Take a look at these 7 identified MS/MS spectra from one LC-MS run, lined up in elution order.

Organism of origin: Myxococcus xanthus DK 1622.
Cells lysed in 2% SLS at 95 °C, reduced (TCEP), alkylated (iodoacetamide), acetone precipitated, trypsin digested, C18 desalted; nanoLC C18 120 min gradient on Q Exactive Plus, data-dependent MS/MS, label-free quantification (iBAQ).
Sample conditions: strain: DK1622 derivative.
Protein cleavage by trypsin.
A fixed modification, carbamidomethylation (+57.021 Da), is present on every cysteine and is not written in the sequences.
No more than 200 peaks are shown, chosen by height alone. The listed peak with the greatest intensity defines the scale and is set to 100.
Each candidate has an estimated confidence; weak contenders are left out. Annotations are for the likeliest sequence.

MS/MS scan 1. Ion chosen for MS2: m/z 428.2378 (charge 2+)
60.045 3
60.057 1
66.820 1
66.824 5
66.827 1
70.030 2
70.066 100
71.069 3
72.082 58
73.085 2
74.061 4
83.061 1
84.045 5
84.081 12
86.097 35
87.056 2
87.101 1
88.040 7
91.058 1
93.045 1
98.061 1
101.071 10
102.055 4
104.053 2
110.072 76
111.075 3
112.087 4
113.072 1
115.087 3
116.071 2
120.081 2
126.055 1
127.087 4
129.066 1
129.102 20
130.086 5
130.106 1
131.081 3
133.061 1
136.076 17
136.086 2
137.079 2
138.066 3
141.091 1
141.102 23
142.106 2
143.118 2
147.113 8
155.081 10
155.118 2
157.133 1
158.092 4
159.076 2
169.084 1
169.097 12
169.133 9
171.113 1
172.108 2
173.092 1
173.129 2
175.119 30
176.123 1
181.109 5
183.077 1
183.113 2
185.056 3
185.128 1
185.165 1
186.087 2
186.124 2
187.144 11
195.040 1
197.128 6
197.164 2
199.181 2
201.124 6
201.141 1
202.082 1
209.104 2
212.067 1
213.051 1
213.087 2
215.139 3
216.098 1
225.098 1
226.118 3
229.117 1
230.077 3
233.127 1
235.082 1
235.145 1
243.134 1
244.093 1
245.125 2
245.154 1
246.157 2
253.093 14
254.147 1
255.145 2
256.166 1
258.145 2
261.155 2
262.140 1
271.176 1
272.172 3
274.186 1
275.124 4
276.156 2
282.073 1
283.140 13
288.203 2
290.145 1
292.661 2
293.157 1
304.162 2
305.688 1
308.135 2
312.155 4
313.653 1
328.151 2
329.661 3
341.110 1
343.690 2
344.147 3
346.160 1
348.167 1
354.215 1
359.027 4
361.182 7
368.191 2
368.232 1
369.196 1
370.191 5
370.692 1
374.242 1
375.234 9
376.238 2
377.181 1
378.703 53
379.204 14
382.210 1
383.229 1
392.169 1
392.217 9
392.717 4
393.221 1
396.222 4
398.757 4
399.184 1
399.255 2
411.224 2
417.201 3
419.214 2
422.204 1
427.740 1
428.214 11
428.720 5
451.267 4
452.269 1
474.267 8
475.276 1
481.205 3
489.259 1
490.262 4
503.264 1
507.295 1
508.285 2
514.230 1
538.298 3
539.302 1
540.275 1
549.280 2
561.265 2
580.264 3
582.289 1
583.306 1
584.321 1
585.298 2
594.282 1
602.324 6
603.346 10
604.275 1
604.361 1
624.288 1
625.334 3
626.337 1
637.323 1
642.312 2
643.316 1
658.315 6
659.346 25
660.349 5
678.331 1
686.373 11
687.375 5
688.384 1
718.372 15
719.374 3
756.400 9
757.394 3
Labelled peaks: y1 +R (175.12) | y2 +D (290.15) | y3 +A (361.18) | y4 +L (474.27) | y5 +Q (602.32) | y6 +G (659.35) | y7 +P (756.40) | y7(2+) (378.70) | b2 +VP (197.13) | b3 +G (254.15) | b4 +Q (382.21) | y1-17 (158.09) | y5-17 (585.30) | y5-18(2+) (292.66) | y7-17(2+) (370.19) | a2 (169.13) | a4 (354.22) | int. PG-28 (127.09) | int. PG (155.08) | int. LA-28 (157.13) | int. LA (185.13) | int. GQ (186.09) | int. PGQ (283.14) | int. PGQL (396.22) | int. QLAD (428.21) | int. PGQLAD (582.29) | imm P (70.07) | imm V (72.08) | imm Q-17 (84.05) | imm L/I (86.10) | imm D (88.04) | imm Q (101.07) | imm R-17 (112.09) | imm P+i (71.07) | imm V+i (73.09) | imm L/I+i (87.10) | y1+i (176.12) | y7-17(2+)+i (370.69) | y7(2+)+i (379.20) | y6+i (660.35)
Proposed sequence: VPGQLADR
How sure: 0.99
Modified residues: none | Protein's organism: Myxococcus xanthus | Measured neutral mass: 854.461 Da
Probable second peptide in the scan: HDLDLSR (2+, m/z 428.22): b2 (253.09) | y3 (375.23) | b4 (481.21) | y4 (490.26) | y5 (603.35) | y6 (718.37)

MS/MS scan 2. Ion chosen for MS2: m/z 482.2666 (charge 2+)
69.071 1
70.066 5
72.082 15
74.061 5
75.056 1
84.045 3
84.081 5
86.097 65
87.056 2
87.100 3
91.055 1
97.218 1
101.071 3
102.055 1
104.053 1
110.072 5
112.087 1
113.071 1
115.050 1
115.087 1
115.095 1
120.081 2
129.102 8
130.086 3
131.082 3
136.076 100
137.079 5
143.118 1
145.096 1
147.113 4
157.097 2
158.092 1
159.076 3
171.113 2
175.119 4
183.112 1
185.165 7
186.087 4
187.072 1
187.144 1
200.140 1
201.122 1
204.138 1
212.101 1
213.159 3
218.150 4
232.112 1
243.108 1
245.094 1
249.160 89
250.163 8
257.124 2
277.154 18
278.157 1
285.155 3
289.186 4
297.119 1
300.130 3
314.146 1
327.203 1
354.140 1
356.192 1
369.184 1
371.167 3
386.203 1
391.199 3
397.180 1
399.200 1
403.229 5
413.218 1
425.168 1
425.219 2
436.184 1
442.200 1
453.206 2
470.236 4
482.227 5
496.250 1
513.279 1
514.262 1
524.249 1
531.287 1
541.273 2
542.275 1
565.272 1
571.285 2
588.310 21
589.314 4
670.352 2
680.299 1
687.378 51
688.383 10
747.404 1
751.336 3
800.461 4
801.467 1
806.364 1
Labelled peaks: y1 +K (147.11) | y2 +A (218.15) | y3 +A (289.19) | y4 +N (403.23) | y5 +Q (531.29) | y6 +G (588.31) | y7 +V (687.38) | y8 +I (800.46) | b2 +YI (277.15) | y1-18 (129.10) | y1-17 (130.09) | y2-18 (200.14) | y2-17 (201.12) | y4-17 (386.20) | y5-17 (514.26) | y6-17 (571.29) | y7-17 (670.35) | a2 (249.16) | int. VG (157.10) | int. GQ-28 (158.09) | int. IV-28 (185.17) | int. GQ (186.09) | int. IV (213.16) | int. QN (243.11) | int. NAA (257.12) | int. VGQ (285.16) | int. GQN (300.13) | int. QNA (314.15) | int. GQNA (371.17) | int. VGQN (399.20) | imm V (72.08) | imm Q-17 (84.05) | imm K-17 (84.08) | imm L/I (86.10) | imm N (87.06) | imm Q (101.07) | imm Y (136.08) | imm L/I+i (87.10) | imm Y+i (137.08) | a2+i (250.16) | b2+i (278.16) | y6+i (589.31) | y7+i (688.38) | y8+i (801.47)
Proposed sequence: YIVGQNAAK
How sure: 0.99
Modified residues: none | Protein's organism: Myxococcus xanthus | Measured neutral mass: 962.519 Da

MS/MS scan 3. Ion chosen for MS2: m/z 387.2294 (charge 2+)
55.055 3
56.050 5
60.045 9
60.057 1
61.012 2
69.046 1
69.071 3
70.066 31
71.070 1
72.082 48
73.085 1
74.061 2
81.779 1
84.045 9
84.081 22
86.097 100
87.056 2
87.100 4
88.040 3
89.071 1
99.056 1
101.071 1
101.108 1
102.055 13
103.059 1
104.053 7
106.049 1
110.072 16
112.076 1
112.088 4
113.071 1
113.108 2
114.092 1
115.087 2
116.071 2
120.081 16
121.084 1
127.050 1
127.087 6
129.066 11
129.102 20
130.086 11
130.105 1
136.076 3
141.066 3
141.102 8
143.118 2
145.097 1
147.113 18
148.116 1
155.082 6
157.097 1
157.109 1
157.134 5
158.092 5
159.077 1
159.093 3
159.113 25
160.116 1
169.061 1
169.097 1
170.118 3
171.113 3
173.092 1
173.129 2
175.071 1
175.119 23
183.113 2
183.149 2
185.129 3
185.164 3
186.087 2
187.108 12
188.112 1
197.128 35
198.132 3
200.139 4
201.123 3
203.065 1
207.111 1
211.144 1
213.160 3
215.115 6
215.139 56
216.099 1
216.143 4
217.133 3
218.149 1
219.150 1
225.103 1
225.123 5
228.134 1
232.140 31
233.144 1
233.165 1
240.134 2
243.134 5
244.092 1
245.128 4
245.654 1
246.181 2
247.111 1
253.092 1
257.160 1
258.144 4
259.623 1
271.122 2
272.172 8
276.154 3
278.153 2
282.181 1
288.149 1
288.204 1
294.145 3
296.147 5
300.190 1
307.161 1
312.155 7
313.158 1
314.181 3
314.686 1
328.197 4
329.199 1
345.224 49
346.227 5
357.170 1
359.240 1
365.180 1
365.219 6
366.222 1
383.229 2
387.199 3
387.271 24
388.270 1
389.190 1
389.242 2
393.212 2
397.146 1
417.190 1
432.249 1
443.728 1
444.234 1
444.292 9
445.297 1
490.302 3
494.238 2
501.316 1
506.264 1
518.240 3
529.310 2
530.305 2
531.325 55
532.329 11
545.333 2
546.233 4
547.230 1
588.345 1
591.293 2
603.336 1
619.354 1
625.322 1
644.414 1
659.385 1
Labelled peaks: y1 +R (175.12) | y2 +G (232.14) | y3 +I (345.22) | y4 +V (444.29) | y5 +S (531.33) | y6 +I (644.41) | b2 +EI (243.13) | y1-18 (157.11) | y1-17 (158.09) | y2-17 (215.12) | y3-17 (328.20) | y5-18(2+) (257.16) | b2-18 (225.12) | b3-18 (312.16) | a1 (102.06) | a2 (215.14) | int. IG-28 (143.12) | int. SV-28 (159.11) | int. SV-18 (169.10) | int. IG (171.11) | int. IS-28 (173.13) | int. IS-18 (183.11) | int. VI-28 (185.16) | int. SV (187.11) | int. IS (201.12) | int. VI (213.16) | int. ISV-18 (282.18) | int. ISV (300.19) | imm S (60.05) | imm V (72.08) | imm E-18 (84.05) | imm L/I (86.10) | imm R-17 (112.09) | imm V+i (73.09) | imm L/I+i (87.10) | a1+i (103.06) | int. SV-28+i (160.12) | int. SV+i (188.11) | a2+i (216.14) | y2+i (233.14) | b3-18+i (313.16) | y3-17+i (329.20) | y3+i (346.23) | y4+i (445.30) | y5+i (532.33)
Proposed sequence: EISVIGR
How sure: 0.99
Modified residues: none | Protein's organism: Myxococcus xanthus | Measured neutral mass: 772.444 Da

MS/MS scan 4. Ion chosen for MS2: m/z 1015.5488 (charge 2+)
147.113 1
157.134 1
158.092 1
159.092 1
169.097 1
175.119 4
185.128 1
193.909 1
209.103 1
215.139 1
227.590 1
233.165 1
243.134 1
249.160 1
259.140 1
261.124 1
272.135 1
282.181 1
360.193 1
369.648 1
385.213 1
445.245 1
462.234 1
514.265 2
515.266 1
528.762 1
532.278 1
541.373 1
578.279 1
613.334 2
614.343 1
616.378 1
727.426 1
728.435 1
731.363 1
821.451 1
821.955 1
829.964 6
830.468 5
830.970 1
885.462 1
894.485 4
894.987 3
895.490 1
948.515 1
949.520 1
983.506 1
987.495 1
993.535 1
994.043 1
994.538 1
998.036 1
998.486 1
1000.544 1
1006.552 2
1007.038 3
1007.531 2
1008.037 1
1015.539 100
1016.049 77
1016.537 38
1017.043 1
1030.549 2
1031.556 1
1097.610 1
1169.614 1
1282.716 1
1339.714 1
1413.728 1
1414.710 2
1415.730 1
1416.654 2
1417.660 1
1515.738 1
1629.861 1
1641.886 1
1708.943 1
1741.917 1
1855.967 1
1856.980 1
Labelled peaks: y1 +R (175.12) | y5 (616.38) | y9 (1030.55) | y14(2+) (829.96) | y15(2+) +E (894.49) | b2 +LE (243.13) | b6 (731.36) | b8 +IR (1000.54) | b9 +P (1097.61) | b12 +TSE (1414.71) | b15 +TII (1741.92) | b16 +N (1855.97) | y1-17 (158.09) | y2-17 (272.14) | y3-17 (385.21) | y10-17 (1169.61) | y11-17 (1282.72) | y14-17 (1641.89) | y14-17(2+) (821.45) | b8-17 (983.51) | a2 (215.14) | p-18(2+) (1006.55) | p-17(2+) (1007.04) | int. PY (261.12) | int. PYV (360.19) | y14-17(2+)+i (821.96) | y14(2+)+i (830.47) | y14(2+)+2i (830.97) | y15(2+)+i (894.99) | y15(2+)+2i (895.49) | p-17(2+)+i (1007.53) | p-17(2+)+2i (1008.04) | y9+i (1031.56) | b16+i (1856.98)
Proposed sequence: LEEPYVIRPTSETIINR
How sure: 0.99
Modified residues: none | Protein's organism: Myxococcus xanthus | Measured neutral mass: 2029.083 Da

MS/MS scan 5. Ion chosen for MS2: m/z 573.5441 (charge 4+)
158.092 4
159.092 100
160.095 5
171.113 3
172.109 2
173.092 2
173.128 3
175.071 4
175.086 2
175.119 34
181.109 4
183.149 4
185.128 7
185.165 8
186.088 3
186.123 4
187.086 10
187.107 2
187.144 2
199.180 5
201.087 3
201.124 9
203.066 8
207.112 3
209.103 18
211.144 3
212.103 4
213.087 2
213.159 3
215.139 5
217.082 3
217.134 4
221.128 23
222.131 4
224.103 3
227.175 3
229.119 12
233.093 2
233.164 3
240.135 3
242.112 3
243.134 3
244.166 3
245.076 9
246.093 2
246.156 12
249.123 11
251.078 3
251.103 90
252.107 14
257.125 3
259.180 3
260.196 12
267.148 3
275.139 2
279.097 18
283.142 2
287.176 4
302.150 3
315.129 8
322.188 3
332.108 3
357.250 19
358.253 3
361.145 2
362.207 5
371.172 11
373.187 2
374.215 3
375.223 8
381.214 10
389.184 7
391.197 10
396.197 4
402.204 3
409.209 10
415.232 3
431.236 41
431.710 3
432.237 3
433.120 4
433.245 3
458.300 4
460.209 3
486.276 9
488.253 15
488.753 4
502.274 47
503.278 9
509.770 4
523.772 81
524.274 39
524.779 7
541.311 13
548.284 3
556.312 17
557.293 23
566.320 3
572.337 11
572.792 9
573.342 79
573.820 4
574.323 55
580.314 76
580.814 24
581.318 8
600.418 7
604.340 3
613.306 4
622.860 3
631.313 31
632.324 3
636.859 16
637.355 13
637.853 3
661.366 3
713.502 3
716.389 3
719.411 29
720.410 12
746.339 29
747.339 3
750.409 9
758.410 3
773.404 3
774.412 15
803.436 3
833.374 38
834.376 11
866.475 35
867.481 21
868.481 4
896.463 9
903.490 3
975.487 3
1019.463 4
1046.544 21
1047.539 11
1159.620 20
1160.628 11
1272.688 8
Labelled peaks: y1 +R (175.12) | y2 +A (246.16) | y3 +Q (374.22) | y4 +G (431.24) | y5 +A (502.27) | y6 +E (631.31) | y7 +D (746.34) | y8 +S (833.37) | y9 +W (1019.46) | b2 +HA (209.10) | b5(2+) +AER (283.14) | b7(2+) +PE (396.20) | b8(2+) +A (431.71) | b9 +L (975.49) | b9(2+) (488.25) | b10 +A (1046.54) | b10(2+) (523.77) | b11 +L (1159.62) | b11(2+) (580.31) | b12 +L (1272.69) | b12(2+) (636.86) | b14(2+) +WS (773.40) | y1-17 (158.09) | y6-18 (613.31) | a2 (181.11) | int. AE-28 (173.09) | int. SD-28 (175.07) | int. AL (185.13) | int. GQ (186.09) | int. LL-28 (199.18) | int. AE (201.09) | int. SD (203.07) | int. DE-28 (217.08) | int. LL (227.18) | int. DE (245.08) | int. AGQ (257.13) | int. SDE (332.11) | imm W (159.09) | imm W+i (160.10) | y4+i (432.24) | b9(2+)+i (488.75) | y5+i (503.28) | b10(2+)+i (524.27) | b10(2+)+2i (524.78) | b11(2+)+i (580.81) | b11(2+)+2i (581.32) | b12(2+)+i (637.36) | b12(2+)+2i (637.85) | y7+i (747.34) | y8+i (834.38) | b10+i (1047.54) | b11+i (1160.63)
Proposed sequence: HAAERPEALALLWSDEAGQAR
How sure: 0.99
Modified residues: none | Protein's organism: Myxococcus xanthus | Measured neutral mass: 2290.147 Da

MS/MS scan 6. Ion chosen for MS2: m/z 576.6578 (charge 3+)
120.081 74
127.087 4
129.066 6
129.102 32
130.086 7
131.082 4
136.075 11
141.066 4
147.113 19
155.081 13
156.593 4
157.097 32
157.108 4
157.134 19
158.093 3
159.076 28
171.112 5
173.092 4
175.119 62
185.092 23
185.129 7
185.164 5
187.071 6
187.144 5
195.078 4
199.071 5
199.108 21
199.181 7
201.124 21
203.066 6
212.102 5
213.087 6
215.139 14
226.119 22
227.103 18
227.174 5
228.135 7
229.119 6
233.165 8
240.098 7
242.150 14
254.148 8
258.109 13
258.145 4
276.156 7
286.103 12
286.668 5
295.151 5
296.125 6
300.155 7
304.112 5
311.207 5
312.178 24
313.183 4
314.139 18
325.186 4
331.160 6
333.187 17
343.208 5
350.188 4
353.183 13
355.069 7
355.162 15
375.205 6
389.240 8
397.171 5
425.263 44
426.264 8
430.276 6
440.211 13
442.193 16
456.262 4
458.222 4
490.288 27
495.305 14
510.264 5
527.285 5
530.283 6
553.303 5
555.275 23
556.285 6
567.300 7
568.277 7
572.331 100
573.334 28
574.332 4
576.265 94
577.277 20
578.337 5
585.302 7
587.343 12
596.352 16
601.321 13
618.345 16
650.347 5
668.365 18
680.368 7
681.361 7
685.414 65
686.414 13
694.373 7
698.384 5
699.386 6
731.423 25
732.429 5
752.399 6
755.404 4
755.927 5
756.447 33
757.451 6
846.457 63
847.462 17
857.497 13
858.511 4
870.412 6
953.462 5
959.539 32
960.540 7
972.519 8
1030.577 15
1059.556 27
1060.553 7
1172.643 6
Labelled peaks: y1 +K (147.11) | y2 +E (276.16) | y3 +L (389.24) | y4 +T (490.29) | y5 +Q (618.35) | y6 +L (731.42) | y7 +D (846.46) | y8 +L (959.54) | y9 +A (1030.58) | y10(2+) +L (572.33) | b2 +GT (159.08) | b6 (585.30) | b7 +L (698.38) | y1-18 (129.10) | y1-17 (130.09) | y2-18 (258.15) | y5-17 (601.32) | b2-18 (141.07) | b3-18 (254.15) | b5-17 (440.21) | b6-17 (568.28) | b7-18 (680.37) | b7-17 (681.36) | b8-17 (752.40) | a2 (131.08) | int. ALD (300.16) | int. DLQT (458.22) | y6+i (732.43) | y7+i (847.46) | y8+i (960.54)
Proposed sequence: GTLNAQLALDLQTLEK
How sure: 0.99
Modified residues: none | Protein's organism: Myxococcus xanthus | Measured neutral mass: 1726.952 Da
Probable second peptide in the scan: SPEQLLSDTALFLHR (3+, m/z 576.31): y1 (175.12) | b2 (185.09) | y2 (312.18) | y3 (425.26) | b4 (442.19) | b5 (555.28) | b6 (668.37) | y5 (685.41) | y6 (756.45) | y7 (857.50) | y8 (972.52) | y9 (1059.56) | y10 (1172.64)

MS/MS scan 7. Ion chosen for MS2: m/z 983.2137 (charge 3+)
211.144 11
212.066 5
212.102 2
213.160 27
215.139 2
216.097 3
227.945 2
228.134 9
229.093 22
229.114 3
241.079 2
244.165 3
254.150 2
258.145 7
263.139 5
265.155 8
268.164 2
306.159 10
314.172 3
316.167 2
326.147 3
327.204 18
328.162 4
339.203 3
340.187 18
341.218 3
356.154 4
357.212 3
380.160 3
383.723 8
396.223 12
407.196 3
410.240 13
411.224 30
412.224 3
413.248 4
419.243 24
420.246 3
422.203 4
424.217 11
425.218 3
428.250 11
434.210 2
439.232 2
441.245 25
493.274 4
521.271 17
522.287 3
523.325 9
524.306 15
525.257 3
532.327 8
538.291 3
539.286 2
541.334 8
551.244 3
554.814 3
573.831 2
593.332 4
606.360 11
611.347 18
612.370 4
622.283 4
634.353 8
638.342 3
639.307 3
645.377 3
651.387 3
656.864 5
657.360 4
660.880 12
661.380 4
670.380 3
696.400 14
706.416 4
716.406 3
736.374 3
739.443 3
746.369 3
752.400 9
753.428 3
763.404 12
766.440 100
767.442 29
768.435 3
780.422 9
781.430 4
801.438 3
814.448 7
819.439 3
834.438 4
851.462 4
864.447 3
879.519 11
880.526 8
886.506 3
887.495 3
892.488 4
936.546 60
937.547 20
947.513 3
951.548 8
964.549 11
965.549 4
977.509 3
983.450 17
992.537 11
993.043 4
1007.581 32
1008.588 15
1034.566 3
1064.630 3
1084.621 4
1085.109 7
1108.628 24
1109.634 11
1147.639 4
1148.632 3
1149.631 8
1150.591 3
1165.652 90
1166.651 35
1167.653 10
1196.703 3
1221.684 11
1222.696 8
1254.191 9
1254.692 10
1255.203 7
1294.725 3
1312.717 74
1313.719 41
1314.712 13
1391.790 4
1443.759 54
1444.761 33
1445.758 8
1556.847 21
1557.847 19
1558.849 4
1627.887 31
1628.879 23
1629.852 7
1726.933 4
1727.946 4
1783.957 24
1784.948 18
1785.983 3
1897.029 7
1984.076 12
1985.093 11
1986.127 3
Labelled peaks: y2 +MR (306.16) | y3 +L (419.24) | y4 +I (532.33) | y6 +PH (766.44) | y6(2+) (383.72) | y7 +L (879.52) | y8 +G (936.55) | y9 +A (1007.58) | y10 +T (1108.63) | y10(2+) (554.81) | y11 +G (1165.65) | y12 +F (1312.72) | y12(2+) (656.86) | y13 +M (1443.76) | y14 +L (1556.85) | y15 +A (1627.89) | y15(2+) (814.45) | y16 +V (1726.93) | y17 +G (1783.96) | y17(2+) (892.49) | y18 +L (1897.03) | y19 +S (1984.08) | y19(2+) (992.54) | y21(2+) +AI (1084.62) | y24(2+) +PLE (1254.19) | b2 +LV (213.16) | b3 +N (327.20) | b4 +N (441.25) | b5 +P (538.29) | b6 +L (651.39) | b7 +E (780.42) | b8 +A (851.46) | b9 +I (964.55) | b12 +SLG (1221.68) | b14 +VA (1391.79) | y12-18 (1294.73) | b4-17 (424.22) | b5-17 (521.27) | b6-17 (634.35) | b7-17 (763.40) | b8-17 (834.44) | b9-17 (947.51) | b11-17 (1147.64) | a4 (413.25) | int. PL (211.14) | int. NP (212.10) | int. GVA (228.13) | int. NN (229.09) | int. SLG (258.15) | int. GLP (268.16) | int. LEA (314.17) | int. ALM (316.17) | int. NNP (326.15) | int. VNN (328.16) | int. AGLP (339.20) | int. PLE (340.19) | int. LGVA (341.22) | int. SLGV (357.21) | int. PLEA (411.22) | int. NNPL (439.23) | int. PLEAI (524.31) | int. PLEA+i (412.22) | y3+i (420.25) | b4-17+i (425.22) | y12(2+)+i (657.36) | y6+i (767.44) | b7+i (781.43) | y7+i (880.53) | y8+i (937.55) | b9+i (965.55) | y19(2+)+i (993.04) | y9+i (1008.59) | y10+i (1109.63) | b11-17+i (1148.63) | y11+i (1166.65) | y11+2i (1167.65) | b12+i (1222.70) | y24(2+)+i (1254.69) | y24(2+)+2i (1255.20) | y12+i (1313.72) | y12+2i (1314.71) | y13+i (1444.76) | y13+2i (1445.76) | y14+i (1557.85) | y14+2i (1558.85) | y15+i (1628.88) | y16+i (1727.95) | y17+i (1784.95) | y19+i (1985.09)
Proposed sequence: LVNNPLEAISLGVALMFGTAGLPHILMR
How sure: 0.99
Modified residues: none | Protein's organism: Myxococcus xanthus | Measured neutral mass: 2946.619 Da